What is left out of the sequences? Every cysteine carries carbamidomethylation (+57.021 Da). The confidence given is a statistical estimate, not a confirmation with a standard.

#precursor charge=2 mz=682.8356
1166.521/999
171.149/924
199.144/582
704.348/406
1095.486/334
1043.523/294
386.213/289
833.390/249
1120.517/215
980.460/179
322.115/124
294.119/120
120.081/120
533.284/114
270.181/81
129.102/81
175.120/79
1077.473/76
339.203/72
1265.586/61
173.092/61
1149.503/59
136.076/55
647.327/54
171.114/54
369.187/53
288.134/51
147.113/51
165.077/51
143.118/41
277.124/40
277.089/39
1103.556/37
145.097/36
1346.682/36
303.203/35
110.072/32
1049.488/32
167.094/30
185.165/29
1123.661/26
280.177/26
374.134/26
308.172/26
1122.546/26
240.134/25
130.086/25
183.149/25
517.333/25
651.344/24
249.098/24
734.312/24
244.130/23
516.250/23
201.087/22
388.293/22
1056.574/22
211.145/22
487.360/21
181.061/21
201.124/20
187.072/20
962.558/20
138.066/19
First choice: VVAS(+27.99)FEGNFPNR
Assignment confidence: very likely
Mods: formylation on S4 | Calculated mass: 1363.6521 Da | Matched intensity: 70% | Order not fixed by the main ion series: P10-N11
Fragment annotation:
1166.521/999 <y10>
171.149/924 <a2>
199.144/582 <b2>
704.348/406 <y6>
1095.486/334 <y9>
1043.523/294 <?>
386.213/289 <y3>
833.390/249 <y7>
1120.517/215 <?>
980.460/179 <y8>
322.115/124 <?>
294.119/120 <?>
120.081/120 <immonium F>
533.284/114 <y4>
270.181/81 <b3>
129.102/81 <?>
175.120/79 <y1>
1077.473/76 <y9-H2O>
339.203/72 <?>
1265.586/61 <y11>
173.092/61 <?>
1149.503/59 <y10-NH3>
136.076/55 <?>
647.327/54 <y5>
171.114/54 <int VA>
369.187/53 <y3-NH3>
288.134/51 <?>
147.113/51 <?>
165.077/51 <?>
143.118/41 <int VA-CO>
277.124/40 <?>
277.089/39 <?>
1103.556/37 <?>
145.097/36 <?>
1346.682/36 <?>
303.203/35 <?>
110.072/32 <?>
1049.488/32 <?>
167.094/30 <?>
185.165/29 <?>
1123.661/26 <?>
280.177/26 <?>
374.134/26 <?>
308.172/26 <?>
1122.546/26 <?>
240.134/25 <?>
130.086/25 <?>
183.149/25 <?>
517.333/25 <?>
651.344/24 <?>
249.098/24 <?>
734.312/24 <?>
244.130/23 <?>
516.250/23 <?>
201.087/22 <?>
388.293/22 <?>
1056.574/22 <?>
211.145/22 <?>
487.360/21 <?>
181.061/21 <?>
201.124/20 <?>
187.072/20 <int AS(+27.99)>
962.558/20 <?>
138.066/19 <?>

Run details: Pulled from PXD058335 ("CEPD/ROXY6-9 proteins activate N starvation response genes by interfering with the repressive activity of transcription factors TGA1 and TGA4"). Species of origin: Arabidopsis thaliana. Roots labeled with 150 µM biotin for 1 h; streptavidin bead enrichment of biotinylated proteins, SDS-PAGE in-gel trypsin digest, C18 StageTip cleanup; nanoLC-MS/MS on Q Exactive HF, DDA top10 HCD. Sample conditions: strain: Col-0; material: root; treatment: biotin 150 µM, 1 h; extract: streptavidin pull-down of biotinylated proteins. Protease used: trypsin. Instrument of acquisition: Q Exactive HF. Charge deconvolution was applied to those fragments whose charge was readable.